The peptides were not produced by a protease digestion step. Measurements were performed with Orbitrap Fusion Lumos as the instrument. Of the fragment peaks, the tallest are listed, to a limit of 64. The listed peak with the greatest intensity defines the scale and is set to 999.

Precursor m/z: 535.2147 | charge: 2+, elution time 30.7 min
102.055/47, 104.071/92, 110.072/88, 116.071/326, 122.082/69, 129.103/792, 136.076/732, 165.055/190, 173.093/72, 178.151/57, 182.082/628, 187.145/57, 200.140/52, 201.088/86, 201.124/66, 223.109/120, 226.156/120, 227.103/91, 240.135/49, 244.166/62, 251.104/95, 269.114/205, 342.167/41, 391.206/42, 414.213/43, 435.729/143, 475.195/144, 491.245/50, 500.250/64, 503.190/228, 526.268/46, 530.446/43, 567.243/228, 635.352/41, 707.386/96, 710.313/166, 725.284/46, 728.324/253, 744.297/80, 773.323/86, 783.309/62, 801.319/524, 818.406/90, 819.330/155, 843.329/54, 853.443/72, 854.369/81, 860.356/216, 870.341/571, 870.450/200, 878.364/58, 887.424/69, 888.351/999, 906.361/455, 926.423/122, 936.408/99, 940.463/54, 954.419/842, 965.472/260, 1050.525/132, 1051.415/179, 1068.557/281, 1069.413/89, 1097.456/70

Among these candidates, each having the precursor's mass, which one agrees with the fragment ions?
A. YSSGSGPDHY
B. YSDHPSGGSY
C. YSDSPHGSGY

Answer: B

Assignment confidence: 99%
Ions assigned:
110.072 → imm H
136.076 → imm Y
182.082 → y1
223.109 → a2
251.104 → b2
269.114 → y2
475.195 → a4
503.190 → b4
567.243 → y6
744.297 → b7
773.323 → a8
783.309 → b8-H2O
801.319 → b8
819.330 → y8
860.356 → a9
870.341 → b9-H2O
888.351 → b9
906.361 → y9